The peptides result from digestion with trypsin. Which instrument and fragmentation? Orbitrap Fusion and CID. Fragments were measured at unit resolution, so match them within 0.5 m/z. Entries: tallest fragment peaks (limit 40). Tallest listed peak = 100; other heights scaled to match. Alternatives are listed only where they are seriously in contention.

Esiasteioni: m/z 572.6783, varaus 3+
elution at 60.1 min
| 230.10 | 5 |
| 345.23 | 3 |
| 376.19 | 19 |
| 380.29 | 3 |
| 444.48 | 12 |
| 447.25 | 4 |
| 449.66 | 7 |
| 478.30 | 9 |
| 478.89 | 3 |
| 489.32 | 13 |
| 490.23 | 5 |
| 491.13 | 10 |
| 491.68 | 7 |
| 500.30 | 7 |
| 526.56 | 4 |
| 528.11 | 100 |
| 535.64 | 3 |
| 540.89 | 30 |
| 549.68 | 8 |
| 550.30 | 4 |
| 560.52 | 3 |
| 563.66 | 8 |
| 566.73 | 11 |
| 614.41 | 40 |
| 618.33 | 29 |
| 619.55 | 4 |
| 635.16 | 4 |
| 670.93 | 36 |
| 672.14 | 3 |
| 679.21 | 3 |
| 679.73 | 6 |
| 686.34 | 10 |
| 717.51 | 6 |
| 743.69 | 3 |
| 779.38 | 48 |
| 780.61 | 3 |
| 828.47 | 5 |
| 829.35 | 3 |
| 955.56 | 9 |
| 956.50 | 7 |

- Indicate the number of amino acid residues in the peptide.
  Length: 11 residues.

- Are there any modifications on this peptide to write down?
  Yes, a TMT 6/10/11-plex tag on the N-terminus and a TMT 6/10/11-plex tag on K11.

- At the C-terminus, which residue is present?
  Lysine (K)

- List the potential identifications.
  [TMT6plex]-VHFGIDTVELK[TMT6plex]
Reliability: 0.99

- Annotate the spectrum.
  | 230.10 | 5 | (?)
| 345.23 | 3 | (?)
| 376.19 | 19 | (y1)
| 380.29 | 3 | (?)
| 444.48 | 12 | (?)
| 447.25 | 4 | (?)
| 449.66 | 7 | (b6(2+))
| 478.30 | 9 | (?)
| 478.89 | 3 | (?)
| 489.32 | 13 | (y2)
| 490.23 | 5 | (y2 isotope)
| 491.13 | 10 | (b7-H2O(2+))
| 491.68 | 7 | (?)
| 500.30 | 7 | (b7(2+))
| 526.56 | 4 | (?)
| 528.11 | 100 | (?)
| 535.64 | 3 | (?)
| 540.89 | 30 | (b8-H2O(2+))
| 549.68 | 8 | (b8(2+))
| 550.30 | 4 | (?)
| 560.52 | 3 | (?)
| 563.66 | 8 | (?)
| 566.73 | 11 | (prec-H2O(3+))
| 614.41 | 40 | (b9(2+))
| 618.33 | 29 | (y3)
| 619.55 | 4 | (?)
| 635.16 | 4 | (?)
| 670.93 | 36 | (b10(2+))
| 672.14 | 3 | (?)
| 679.21 | 3 | (?)
| 679.73 | 6 | (?)
| 686.34 | 10 | (?)
| 717.51 | 6 | (y4)
| 743.69 | 3 | (?)
| 779.38 | 48 | (?)
| 780.61 | 3 | (?)
| 828.47 | 5 | (?)
| 829.35 | 3 | (?)
| 955.56 | 9 | (?)
| 956.50 | 7 | (?)

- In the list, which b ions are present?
  b6, b7, b8, b9 and b10.

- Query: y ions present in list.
  y1, y2, y3 and y4.